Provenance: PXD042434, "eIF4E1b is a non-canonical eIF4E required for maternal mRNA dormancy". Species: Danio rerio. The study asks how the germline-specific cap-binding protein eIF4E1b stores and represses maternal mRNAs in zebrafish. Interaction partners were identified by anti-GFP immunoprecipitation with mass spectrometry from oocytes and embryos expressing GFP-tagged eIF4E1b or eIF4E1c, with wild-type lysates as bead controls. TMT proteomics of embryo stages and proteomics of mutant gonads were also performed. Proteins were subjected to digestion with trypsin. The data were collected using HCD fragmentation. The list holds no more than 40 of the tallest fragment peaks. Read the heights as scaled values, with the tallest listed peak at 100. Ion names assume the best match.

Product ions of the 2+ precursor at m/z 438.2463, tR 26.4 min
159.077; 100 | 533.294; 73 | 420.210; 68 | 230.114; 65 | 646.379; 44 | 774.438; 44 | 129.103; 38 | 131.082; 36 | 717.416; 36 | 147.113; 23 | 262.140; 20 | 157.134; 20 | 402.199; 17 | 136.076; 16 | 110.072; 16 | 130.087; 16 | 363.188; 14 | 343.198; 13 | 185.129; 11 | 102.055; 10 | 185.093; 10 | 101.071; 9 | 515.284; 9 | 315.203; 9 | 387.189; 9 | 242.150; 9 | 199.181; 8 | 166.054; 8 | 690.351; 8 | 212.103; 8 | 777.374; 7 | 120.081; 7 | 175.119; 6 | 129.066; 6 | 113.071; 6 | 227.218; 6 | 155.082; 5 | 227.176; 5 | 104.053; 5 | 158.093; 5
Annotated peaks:
- 147.113: y1 +K
- 262.140: y2 +D
- 363.188: y3 +T
- 420.210: y4 +G
- 533.294: y5 +I
- 646.379: y6 +L
- 717.416: y7 +A
- 774.438: y8 +G
- 159.077: b2 +TG
- 230.114: b3 +A
- 343.198: b4 +L
- 129.103: y1-18
- 130.087: y1-17
- 402.199: y4-18
- 515.284: y5-18
- 212.103: b3-18
- 131.082: a2
- 315.203: a4
- 101.071: internal-GA-28
- 129.066: internal-GA
- 157.134: internal-AL-28
- 185.129: internal-AL
- 199.181: internal-LI-28
- 227.176: internal-LI
- 242.150: internal-GAL
- 387.189: internal-IGTD
Match: TGALIGTDK
Assignment confidence: 99%
PTMs: none
Elemental formula: C37H66N10O14
Theoretical neutral mass: 874.4760 Da
Precursor mass error: +2.3 ppm
Bonds covered: 8 of 8
Order not shown by the fragments: none